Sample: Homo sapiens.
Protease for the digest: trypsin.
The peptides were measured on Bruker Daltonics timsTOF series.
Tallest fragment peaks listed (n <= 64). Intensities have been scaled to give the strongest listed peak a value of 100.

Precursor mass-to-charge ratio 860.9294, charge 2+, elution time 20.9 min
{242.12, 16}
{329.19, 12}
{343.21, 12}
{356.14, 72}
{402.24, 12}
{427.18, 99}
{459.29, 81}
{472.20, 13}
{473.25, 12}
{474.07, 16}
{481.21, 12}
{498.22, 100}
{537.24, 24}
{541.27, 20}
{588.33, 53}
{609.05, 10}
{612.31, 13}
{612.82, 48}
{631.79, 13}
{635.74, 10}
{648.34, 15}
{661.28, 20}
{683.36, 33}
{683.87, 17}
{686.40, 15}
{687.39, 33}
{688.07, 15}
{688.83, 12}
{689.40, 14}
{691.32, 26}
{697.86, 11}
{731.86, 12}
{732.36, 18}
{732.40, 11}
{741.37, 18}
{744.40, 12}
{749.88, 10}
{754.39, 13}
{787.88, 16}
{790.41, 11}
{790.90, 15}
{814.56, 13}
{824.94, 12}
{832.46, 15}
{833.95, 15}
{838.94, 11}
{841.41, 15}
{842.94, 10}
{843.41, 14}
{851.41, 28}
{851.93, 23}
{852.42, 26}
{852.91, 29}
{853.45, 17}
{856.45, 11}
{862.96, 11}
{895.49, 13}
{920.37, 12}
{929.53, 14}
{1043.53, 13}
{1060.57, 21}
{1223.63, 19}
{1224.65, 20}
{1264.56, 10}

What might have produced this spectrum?
1. [Delta:H(2)C(2)]-DVDAAYMNKVELQAK (0.90)

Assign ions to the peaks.
329.19 -> y3-NH3, 356.14 -> b3, 427.18 -> b4, 459.29 -> y4, 473.25 -> MNKV internal, 498.22 -> b5, 588.33 -> y5, 612.31 -> y10^2, 631.79 -> b11^2, 661.28 -> b6, 683.36 -> y12^2, 687.39 -> y6, 731.86 -> y13-H2O^2, 732.36 -> y13-NH3^2, 787.88 -> b14^2, 790.41 -> y14^2, 851.93 -> prec-H2O^2, 852.42 -> prec-NH3^2, 929.53 -> y8, 1043.53 -> y9-NH3, 1060.57 -> y9, 1223.63 -> y10